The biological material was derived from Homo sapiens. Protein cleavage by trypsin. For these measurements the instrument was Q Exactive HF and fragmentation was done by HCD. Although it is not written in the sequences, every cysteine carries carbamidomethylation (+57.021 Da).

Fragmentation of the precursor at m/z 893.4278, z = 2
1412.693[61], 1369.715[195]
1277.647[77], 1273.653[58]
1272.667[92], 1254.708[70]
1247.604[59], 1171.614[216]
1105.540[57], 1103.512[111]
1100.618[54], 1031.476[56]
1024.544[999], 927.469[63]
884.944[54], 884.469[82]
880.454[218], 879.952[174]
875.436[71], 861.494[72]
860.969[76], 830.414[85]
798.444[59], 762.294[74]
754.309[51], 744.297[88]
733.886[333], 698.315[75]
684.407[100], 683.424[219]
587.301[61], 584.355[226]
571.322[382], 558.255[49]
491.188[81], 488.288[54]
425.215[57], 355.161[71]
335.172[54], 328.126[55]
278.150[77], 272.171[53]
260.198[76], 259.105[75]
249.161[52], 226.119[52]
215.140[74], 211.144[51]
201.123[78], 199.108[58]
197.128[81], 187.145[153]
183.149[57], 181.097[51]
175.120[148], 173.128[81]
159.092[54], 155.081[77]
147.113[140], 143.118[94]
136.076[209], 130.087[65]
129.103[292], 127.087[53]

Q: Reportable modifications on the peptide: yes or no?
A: Yes, list oxidation on M2.

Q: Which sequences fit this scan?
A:
#1 DM[Oxidation]GPPTFPEDVPALQR	almost certain

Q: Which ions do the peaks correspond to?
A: 175.120 (y1) | 584.355 (y5) | 683.424 (y6) | 698.315 (b7-64) | 733.886 (y13^2+) | 744.297 (b7-18) | 798.444 (y7) | 1024.544 (y9) | 1171.614 (y10) | 1272.667 (y11) | 1369.715 (y12)

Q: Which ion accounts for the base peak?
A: m/z 1024.544 is labelled y9, which refers to the last 9 residues (PEDVPALQR), charge 1+.

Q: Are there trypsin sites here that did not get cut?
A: Missed cleavages: none.

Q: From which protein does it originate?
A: Leucine zipper putative tumor suppressor 1 (LZTS1, Q9Y250), residues 487 to 502.